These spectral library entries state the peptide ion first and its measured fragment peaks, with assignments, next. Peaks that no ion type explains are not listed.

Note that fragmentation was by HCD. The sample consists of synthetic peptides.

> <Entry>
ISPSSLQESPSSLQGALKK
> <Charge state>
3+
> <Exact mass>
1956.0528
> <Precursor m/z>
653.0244
129.102:68.6% y1-H2O+
130.086:13.2% y1-NH3+
147.113:19.8% y1+
157.097:24.2% int. SP-CO
173.129:54.1% a2+
185.092:18.4% int. SP
201.123:46.5% b2+
242.150:12.6% int. LQ
254.114:24.9% int. SPS-H2O
272.124:15.0% int. SPS
275.209:12.1% y2+
357.215:12.8% a4+
385.208:17.7% b4+
388.291:12.9% y3+
513.266:24.5% int. PSSLQ
514.808:51.6% y10++
516.347:37.9% y5+
558.325:18.0% y11++
586.318:59.4% y17+++
627.385:12.7% y6-NH3+
642.308:29.1% int. PSSLQE
644.412:23.2% y6+
677.862:14.0% y13-H2O++
678.365:27.0% y13-NH3++
686.875:13.6% y13++
743.416:11.5% y14++
743.919:12.3% y14++ iso1
757.498:25.4% y7+
786.937:35.8% y15++
830.448:35.9% y16++
844.534:27.0% y8+
869.962:15.0% y17-H2O++
878.976:100.0% y17++
922.492:29.8% y18++
931.559:29.9% y9+
1028.608:93.8% y10+
1115.646:44.4% y11+
1244.692:25.7% y12+
Conf.: high, 99%